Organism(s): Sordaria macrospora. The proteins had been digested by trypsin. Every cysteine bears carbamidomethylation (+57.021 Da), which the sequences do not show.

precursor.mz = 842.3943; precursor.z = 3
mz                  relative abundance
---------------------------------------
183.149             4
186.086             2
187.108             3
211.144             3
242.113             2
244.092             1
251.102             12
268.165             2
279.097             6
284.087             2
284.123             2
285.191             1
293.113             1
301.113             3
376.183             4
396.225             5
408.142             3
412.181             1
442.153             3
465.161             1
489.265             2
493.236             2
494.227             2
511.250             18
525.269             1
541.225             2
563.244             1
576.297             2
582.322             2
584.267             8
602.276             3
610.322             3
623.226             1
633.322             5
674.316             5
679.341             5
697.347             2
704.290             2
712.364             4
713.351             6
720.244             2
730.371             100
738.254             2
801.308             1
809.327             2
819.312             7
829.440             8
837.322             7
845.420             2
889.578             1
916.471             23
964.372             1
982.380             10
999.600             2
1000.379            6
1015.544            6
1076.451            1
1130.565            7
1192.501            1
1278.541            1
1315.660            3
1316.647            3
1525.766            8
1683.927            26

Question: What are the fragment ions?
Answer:
376.183: y3 +NDK
489.265: y4 +L
576.297: y5 +S
633.322: y6 +G
730.371: y7 +P
829.440: y8 +V
916.471: y9 +S
1015.544: y10 +V
1130.565: y11 +D
1315.660: y13 +GQ
1525.766: y15 +PL
279.097: b2 +DY
408.142: b3 +E
465.161: b4 +G
623.226: b6 +TG
738.254: b7 +D
837.322: b8 +V
1000.379: b9 +Y
712.364: y7-H2O
713.351: y7-NH3
720.244: b7-H2O
819.312: b8-H2O
982.380: b9-H2O
1192.501: b11-H2O
251.102: a2
809.327: a8
183.149: internal PL-CO
186.086: internal GQ
187.108: internal VS
211.144: internal PL
242.113: internal PGS
244.092: internal QD
268.165: internal PLG
293.113: internal YE
301.113: internal GQD
396.225: internal PLGQ
511.250: internal PLGQD
584.267: internal PGSLND
610.322: internal PLGQDV

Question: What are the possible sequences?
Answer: DYEGTGDVYPLGQDVSVPGSLNDK (prob. 0.99)

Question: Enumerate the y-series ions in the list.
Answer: y3, y4, y5, y6, y7, y8, y9, y10, y11, y13 and y15.

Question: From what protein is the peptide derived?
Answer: APP protein (app, Q50JB7), residues 17 to 40.

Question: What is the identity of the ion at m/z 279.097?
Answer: m/z 279.097 represents b2, namely the first 2 residues (DY), charge 1+.